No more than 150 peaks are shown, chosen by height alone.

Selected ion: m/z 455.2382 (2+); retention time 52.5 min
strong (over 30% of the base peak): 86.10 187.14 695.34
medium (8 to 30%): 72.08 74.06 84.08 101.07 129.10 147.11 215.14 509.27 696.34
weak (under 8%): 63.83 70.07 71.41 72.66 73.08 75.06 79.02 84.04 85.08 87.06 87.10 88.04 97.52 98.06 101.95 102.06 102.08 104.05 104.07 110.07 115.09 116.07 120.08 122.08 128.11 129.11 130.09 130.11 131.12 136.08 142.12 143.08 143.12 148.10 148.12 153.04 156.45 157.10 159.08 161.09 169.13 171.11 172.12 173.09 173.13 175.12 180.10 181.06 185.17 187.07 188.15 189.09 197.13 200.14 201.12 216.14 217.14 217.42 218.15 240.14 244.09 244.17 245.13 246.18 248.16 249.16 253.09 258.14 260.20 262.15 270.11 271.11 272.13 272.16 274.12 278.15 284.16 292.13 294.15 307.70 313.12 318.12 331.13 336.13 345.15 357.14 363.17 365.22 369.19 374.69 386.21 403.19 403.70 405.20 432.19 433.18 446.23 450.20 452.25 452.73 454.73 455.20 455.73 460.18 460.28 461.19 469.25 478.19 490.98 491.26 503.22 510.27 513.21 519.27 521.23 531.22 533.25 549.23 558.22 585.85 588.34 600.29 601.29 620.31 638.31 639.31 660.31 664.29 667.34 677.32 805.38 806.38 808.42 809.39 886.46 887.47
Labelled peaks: 187.14: a2 | 695.34: y7 | 86.10: immonium L/I | 215.14: b2 | 129.10: y1-H2O | 696.34: y7 isotope | 147.11: y1 | 74.06: a1 | 509.27: y5 | 84.08: immonium K-NH3 | 188.15: a2 isotope | 218.15: y2 | 143.12: internal LG-CO | 130.09: y1-NH3 | 120.08: immonium F | 84.04: immonium E-H2O | 365.22: y3 | 808.42: y8 | 638.31: y6 | 677.32: y7-H2O | 187.07: internal GE | 171.11: internal LG | 197.13: b2-H2O | 87.10: immonium L/I isotope | 452.25: y4 | 274.12: internal GSF-H2O | 244.17: a3 | 159.08: internal GE-CO | 102.06: immonium E | 272.16: b3 | 200.14: y2-H2O | 201.12: y2-NH3 | 639.31: y6 isotope | 148.12: y1 isotope | 216.14: b2 isotope | 620.31: y6-H2O | 510.27: y5 isotope | 244.09: internal GEG | 491.26: y5-H2O | 130.11: y1-H2O isotope | 363.17: internal GSFA | 75.06: a1 isotope | 446.23: p-H2O++ | 85.08: immonium K-NH3 isotope | 292.13: internal GSF
Matches: {"TLGEGSFAK": "99%"}
Monoisotopic mass: 908.4603 Da
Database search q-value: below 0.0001
Neutral mass: 908.462 Da
Order not shown by the fragments: none

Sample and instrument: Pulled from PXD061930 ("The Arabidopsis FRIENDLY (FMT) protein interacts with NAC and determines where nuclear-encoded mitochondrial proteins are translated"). The origin of the sample is Arabidopsis thaliana. Enzyme: trypsin. Spectra from Q Exactive Plus.